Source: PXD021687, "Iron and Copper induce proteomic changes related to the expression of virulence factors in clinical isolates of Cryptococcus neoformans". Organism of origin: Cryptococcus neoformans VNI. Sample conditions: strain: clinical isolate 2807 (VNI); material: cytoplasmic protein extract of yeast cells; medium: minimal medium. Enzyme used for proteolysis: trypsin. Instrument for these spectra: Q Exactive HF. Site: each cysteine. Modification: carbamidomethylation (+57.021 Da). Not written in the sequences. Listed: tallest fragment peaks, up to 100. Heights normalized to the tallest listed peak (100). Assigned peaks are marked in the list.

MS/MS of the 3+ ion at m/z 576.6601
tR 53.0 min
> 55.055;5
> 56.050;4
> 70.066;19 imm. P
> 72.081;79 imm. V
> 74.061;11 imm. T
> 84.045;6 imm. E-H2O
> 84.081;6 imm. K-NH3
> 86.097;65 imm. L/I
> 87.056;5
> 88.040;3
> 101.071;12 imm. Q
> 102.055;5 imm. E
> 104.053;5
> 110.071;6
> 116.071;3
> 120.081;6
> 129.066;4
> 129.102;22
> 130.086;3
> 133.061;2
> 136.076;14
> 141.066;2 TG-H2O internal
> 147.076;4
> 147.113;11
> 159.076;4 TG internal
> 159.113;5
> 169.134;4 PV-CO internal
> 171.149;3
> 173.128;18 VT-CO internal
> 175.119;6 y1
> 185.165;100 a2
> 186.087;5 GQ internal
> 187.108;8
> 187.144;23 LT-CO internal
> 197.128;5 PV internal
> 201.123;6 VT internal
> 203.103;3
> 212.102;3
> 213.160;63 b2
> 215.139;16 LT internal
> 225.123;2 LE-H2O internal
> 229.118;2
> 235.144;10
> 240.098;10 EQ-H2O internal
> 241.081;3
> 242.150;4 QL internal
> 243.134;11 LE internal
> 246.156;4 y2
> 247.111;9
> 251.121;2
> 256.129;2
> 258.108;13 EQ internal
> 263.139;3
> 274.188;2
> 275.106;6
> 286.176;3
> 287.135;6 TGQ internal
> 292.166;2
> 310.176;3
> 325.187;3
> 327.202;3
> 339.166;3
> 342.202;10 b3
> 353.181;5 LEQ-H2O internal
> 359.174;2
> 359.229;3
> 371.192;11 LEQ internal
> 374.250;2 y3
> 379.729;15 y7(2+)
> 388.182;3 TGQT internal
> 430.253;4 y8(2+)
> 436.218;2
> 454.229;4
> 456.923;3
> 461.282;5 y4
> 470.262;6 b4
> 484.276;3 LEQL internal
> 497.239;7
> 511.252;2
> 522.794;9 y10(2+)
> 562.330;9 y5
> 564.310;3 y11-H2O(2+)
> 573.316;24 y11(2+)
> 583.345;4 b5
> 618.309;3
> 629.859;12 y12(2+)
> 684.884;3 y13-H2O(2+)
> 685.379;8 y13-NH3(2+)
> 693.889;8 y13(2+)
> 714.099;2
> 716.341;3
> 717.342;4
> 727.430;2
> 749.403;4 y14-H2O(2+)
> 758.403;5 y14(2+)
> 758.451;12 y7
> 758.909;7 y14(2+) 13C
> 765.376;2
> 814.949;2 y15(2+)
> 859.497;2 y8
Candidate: VLEQLTGQTPVTSKAR
Estimated confidence: confident, 99%
Modifications: none; Bond coverage: 13 of 15; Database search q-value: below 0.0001; Source protein: Large subunit ribosomal protein L11 (CNAG_07839, J9VV50); Species: Cryptococcus neoformans; Observed mass: 1726.958 Da; Order not shown by the fragments: G7-Q8, P10-V11